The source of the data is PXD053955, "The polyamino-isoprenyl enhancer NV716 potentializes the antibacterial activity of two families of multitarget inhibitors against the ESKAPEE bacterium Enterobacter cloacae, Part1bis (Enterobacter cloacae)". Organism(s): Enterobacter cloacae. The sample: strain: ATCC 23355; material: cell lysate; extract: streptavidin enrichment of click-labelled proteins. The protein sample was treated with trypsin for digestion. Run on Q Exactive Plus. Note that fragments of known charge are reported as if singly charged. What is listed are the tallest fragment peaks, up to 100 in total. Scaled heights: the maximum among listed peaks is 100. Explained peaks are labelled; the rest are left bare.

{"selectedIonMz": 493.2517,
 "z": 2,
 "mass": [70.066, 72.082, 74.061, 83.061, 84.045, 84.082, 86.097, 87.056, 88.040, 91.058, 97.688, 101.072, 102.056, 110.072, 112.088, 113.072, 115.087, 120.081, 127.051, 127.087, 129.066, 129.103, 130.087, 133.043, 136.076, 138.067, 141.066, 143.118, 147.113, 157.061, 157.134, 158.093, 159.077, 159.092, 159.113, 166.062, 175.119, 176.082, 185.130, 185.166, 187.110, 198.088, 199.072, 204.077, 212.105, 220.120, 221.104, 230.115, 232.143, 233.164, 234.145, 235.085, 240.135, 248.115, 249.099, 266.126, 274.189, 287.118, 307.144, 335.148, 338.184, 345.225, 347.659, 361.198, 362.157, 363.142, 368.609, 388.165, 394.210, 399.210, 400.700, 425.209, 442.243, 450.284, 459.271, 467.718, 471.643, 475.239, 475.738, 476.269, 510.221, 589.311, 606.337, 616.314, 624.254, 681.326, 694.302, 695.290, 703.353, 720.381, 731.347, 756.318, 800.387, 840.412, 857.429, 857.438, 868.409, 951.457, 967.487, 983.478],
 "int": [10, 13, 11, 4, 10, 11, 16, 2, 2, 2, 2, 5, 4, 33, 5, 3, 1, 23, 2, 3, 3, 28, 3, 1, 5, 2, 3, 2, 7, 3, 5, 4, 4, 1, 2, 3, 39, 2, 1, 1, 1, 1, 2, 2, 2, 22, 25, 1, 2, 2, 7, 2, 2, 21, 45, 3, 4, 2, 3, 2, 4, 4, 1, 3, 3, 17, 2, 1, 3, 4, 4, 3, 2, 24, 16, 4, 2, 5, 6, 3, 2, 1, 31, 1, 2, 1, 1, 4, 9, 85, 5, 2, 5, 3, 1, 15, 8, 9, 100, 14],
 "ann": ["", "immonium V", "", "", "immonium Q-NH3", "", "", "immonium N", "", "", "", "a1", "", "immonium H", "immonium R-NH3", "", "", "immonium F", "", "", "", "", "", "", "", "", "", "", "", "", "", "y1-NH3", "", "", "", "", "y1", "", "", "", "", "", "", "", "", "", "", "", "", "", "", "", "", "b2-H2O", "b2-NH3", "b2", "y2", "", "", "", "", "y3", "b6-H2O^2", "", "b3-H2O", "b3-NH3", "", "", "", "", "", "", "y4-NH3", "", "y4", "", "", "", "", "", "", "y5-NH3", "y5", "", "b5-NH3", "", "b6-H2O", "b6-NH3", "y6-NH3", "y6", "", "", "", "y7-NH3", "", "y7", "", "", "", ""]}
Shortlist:
- QHNFNAVR, confident, 99%
Chemical formula: C42H64N16O12 | Theoretical neutral mass: 984.4890 Da | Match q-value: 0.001 | Residues whose order the peaks leave open: none